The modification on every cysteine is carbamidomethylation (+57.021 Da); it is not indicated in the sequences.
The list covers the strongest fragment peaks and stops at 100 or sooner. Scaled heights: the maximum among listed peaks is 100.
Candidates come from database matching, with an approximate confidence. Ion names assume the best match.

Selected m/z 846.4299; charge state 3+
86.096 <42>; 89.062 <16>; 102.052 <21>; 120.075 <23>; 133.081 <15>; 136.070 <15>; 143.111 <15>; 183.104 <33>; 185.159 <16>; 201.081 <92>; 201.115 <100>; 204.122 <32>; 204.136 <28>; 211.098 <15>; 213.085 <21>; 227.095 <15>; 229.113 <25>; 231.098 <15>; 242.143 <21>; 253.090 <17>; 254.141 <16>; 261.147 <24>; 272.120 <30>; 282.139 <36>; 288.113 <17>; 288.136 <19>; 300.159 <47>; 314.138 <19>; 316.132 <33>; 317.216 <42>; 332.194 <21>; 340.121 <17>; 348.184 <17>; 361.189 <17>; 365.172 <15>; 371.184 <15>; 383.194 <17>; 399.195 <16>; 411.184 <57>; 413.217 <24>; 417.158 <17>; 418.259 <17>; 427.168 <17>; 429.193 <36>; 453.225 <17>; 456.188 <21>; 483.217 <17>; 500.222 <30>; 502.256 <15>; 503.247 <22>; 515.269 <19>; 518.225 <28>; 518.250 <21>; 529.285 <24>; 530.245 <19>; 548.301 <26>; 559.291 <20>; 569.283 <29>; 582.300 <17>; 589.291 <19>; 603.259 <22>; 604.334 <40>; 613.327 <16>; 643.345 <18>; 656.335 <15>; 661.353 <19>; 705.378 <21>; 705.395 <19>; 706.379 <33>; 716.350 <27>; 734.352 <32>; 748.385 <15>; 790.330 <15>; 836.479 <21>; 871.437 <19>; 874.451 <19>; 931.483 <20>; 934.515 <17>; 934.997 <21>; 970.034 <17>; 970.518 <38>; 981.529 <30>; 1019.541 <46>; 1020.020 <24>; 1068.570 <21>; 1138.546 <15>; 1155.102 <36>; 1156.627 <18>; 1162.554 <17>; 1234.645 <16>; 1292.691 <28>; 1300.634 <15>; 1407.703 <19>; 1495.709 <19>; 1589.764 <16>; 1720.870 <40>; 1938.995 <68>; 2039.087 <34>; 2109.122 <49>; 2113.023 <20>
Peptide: none found

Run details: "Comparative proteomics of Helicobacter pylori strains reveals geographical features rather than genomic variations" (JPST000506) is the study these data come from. Sample conditions: organism: Helicobacter pylori. The sample was digested using trypsin.